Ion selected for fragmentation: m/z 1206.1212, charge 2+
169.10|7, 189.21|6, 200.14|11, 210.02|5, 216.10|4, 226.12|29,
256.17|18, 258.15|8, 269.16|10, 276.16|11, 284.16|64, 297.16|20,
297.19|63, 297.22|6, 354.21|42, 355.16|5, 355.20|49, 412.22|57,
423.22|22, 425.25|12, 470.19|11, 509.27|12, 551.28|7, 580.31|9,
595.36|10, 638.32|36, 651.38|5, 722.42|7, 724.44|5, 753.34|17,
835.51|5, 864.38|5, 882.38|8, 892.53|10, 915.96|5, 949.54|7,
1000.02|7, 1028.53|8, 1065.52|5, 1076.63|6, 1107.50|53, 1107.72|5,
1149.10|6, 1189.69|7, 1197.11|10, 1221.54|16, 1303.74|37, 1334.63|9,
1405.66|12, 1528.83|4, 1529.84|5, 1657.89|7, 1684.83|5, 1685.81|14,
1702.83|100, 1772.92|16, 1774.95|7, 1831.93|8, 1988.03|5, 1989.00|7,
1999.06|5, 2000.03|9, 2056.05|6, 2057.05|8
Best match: (+43.01)-AGLAGPAKPSLALNPQEDSQFEK (about even, 50%)
Neutral mass: 2410.228 Da
Assignments:
169.10|7 (?), 189.21|6 (?), 200.14|11 (?), 210.02|5 (?), 216.10|4 (?), 226.12|29 (int(AGP)),
256.17|18 (?), 258.15|8 (y2-H2O), 269.16|10 (?), 276.16|11 (y2), 284.16|64 (?), 297.16|20 (int(AGPA)),
297.19|63 (int(PAK)), 297.22|6 (?), 354.21|42 (int(GPAK)), 355.16|5 (int(PQE)), 355.20|49 (?), 412.22|57 (?),
423.22|22 (y3), 425.25|12 (?), 470.19|11 (int(PQED)), 509.27|12 (?), 551.28|7 (y4), 580.31|9 (?),
595.36|10 (?), 638.32|36 (y5), 651.38|5 (?), 722.42|7 (?), 724.44|5 (?), 753.34|17 (y6),
835.51|5 (?), 864.38|5 (y7-H2O), 882.38|8 (y7), 892.53|10 (?), 915.96|5 (y16++), 949.54|7 (?),
1000.02|7 (y18++), 1028.53|8 (y19++), 1065.52|5 (?), 1076.63|6 (?), 1107.50|53 (y9), 1107.72|5 (?),
1149.10|6 (y22++), 1189.69|7 (?), 1197.11|10 (precursor-H2O++), 1221.54|16 (y10), 1303.74|37 (?), 1334.63|9 (y11),
1405.66|12 (y12), 1528.83|4 (?), 1529.84|5 (b16), 1657.89|7 (?), 1684.83|5 (y15-H2O), 1685.81|14 (y15-NH3),
1702.83|100 (y15), 1772.92|16 (?), 1774.95|7 (?), 1831.93|8 (?), 1988.03|5 (?), 1989.00|7 (b20),
1999.06|5 (?), 2000.03|9 (?), 2056.05|6 (y19), 2057.05|8 (y19 13C)

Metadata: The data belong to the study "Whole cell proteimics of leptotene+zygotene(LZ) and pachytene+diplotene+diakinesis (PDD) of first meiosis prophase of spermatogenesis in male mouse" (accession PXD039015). organism=Mus musculus. Digested with trypsin. Acquisition: HCD on Q Exactive Plus.